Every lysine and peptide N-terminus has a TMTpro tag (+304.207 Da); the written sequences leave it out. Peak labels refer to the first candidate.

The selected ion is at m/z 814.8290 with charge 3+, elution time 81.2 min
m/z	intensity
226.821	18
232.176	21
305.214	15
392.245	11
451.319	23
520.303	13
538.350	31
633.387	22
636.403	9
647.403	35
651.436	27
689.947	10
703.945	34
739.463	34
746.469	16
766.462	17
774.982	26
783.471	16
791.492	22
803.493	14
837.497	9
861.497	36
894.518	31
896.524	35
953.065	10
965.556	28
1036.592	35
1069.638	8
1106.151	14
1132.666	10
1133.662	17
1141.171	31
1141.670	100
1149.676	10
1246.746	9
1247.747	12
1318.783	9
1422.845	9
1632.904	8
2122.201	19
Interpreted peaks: 451.319 y1, 538.350 y2, 651.436 y3, 766.462 y4, 837.497 y5, 894.518 y6, 965.556 y7, 1036.592 y8, 1149.676 y9, 791.492 y10^2+, 392.245 b1, 520.303 b2, 633.387 b3, 746.469 b4, 861.497 b5, 647.403 b6^2+, 703.945 b7^2+, 739.463 b8^2+, 774.982 b9^2+, 803.493 b10^2+, 896.524 b12^2+, 953.065 b13^2+, 305.214 cleaved tag
Top candidate: SQLIDKIAAGADISK, firm
Formula: C90[13C]21H191N21[15N]6O32 | Precursor mass error: -1.0 ppm | Share of listed intensity explained: 62% | Backbone bonds with an ion: 14 of 14 | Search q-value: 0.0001 | Measured neutral mass: 2441.465 Da

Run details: Proteins were proteolysed with trypsin. Mass spectrometer used: Orbitrap Fusion Lumos.